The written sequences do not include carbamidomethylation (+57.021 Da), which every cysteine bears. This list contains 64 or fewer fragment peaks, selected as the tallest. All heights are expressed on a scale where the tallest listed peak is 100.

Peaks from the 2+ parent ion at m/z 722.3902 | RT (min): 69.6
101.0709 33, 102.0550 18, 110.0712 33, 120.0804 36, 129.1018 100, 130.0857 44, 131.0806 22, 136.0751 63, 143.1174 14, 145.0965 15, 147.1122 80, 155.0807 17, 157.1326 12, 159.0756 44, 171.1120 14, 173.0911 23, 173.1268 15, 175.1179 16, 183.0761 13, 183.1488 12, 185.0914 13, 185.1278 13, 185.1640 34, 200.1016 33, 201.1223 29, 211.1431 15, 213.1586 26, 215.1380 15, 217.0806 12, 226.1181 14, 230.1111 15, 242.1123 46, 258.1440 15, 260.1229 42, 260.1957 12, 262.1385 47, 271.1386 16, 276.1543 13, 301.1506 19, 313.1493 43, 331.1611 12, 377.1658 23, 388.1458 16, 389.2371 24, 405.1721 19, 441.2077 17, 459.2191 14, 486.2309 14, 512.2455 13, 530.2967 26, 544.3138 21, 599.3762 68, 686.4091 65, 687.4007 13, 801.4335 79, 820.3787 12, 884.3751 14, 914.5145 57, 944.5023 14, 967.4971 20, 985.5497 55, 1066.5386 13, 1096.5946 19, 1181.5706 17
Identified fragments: y1 at 147.1122, y2 at 276.1543, y3 at 389.2371, y5 at 599.3762, y6 at 686.4091, y7 at 801.4335, y8 at 914.5145, y9 at 985.5497, b2 at 159.0756, b3 at 260.1229, b4 at 331.1611, b5 at 459.2191, y1-H2O at 129.1018, y1-NH3 at 130.0857, y2-H2O at 258.1440, y10-NH3 at 1096.5946, b3-H2O at 242.1123, b4-H2O at 313.1493, b5-H2O at 441.2077, b6-H2O at 512.2455, a2 at 131.0806, int(AT-CO) at 145.0965, int(AT-H2O) at 155.0807, int(AL-CO) at 157.1326, int(AT) at 173.0911, int(PL-CO) at 183.1488, int(SP) at 185.0914, int(AL) at 185.1278, int(AQ) at 200.1016, int(PL) at 211.1431, int(AQA) at 271.1386, int(TAQ) at 301.1506, Q immonium at 101.0709, E immonium at 102.0550
Best candidate: SATAQALN(deam)SPLLEK
Reliability: almost certain, 99%
PTMs: deamidation on N8
Chemical formula: C62H106N16O23
Backbone bonds with an ion: 11 of 13
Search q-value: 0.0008
Precursor neutral mass: 1442.766 Da
Order taken from the database: S1-A2, P10-L11

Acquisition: The protein sample was treated with trypsin for digestion. Spectra were recorded on Q Exactive Plus using HCD fragmentation.